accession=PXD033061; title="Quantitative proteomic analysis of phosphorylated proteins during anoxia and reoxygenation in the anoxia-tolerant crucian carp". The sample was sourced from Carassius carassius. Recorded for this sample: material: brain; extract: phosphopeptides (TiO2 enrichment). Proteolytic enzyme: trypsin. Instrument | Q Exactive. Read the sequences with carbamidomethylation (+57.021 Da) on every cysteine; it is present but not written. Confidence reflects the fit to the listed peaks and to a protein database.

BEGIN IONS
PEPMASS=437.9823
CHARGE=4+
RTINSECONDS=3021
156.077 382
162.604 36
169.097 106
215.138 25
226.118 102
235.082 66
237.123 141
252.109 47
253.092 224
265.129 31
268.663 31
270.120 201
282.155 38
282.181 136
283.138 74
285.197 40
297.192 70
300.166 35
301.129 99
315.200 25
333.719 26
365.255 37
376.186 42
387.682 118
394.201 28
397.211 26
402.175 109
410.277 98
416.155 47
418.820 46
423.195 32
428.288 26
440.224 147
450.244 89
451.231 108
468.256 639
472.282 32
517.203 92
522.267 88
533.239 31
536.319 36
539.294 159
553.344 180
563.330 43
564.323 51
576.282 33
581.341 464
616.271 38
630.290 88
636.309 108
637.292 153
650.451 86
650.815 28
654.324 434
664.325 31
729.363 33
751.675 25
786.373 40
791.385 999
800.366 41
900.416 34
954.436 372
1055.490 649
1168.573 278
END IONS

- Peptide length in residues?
  Number of residues: 16.

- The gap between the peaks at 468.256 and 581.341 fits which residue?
  Measured gap 113.085 versus residue mass 113.084: a match to leucine or isoleucine (L/I).

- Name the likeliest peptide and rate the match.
  GNKPAILTYHDVGLNH
Probability: 0.99

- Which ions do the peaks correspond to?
  y1+ = 156.077, y2+ = 270.120, y4+ = 440.224, y5+ = 539.294, y6+ = 654.324, y7+ = 791.385, y8+ = 954.436, y9+ = 1055.490, y10+ = 1168.573, b3+ = 300.166, b5+ = 468.256, b6+ = 581.341, y2-H2O+ = 252.109, y2-NH3+ = 253.092, y4-NH3+ = 423.195, y5-NH3+ = 522.267, y6-H2O+ = 636.309, y6-NH3+ = 637.292, y7-NH3++ = 387.682, y10-NH3++ = 576.282, b3-H2O+ = 282.155, b3-NH3+ = 283.138, b5-H2O+ = 450.244, b5-NH3+ = 451.231, b5-NH3++ = 226.118, b6-H2O+ = 563.330, a6+ = 553.344, internal PA = 169.097, internal LT = 215.138, internal PAI = 282.181, internal KPA = 297.192, internal YH = 301.129, internal TYH = 402.175, internal KPAI = 410.277, internal YHD = 416.155, internal TYHD = 517.203

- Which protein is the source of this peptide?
  Protein NDRG4-like isoform X1 (LOC113066793, A0A6P6MDL9, Carassius auratus), residues 134 to 149; number of other genes with the same peptide: 1.

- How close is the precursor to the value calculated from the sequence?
  We calculate m/z 437.9824, so the error is -0.3 ppm.

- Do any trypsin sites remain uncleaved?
  No missed sites.

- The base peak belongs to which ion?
  m/z 791.385 is y7+: the last 7 residues (HDVGLNH), charge 1+.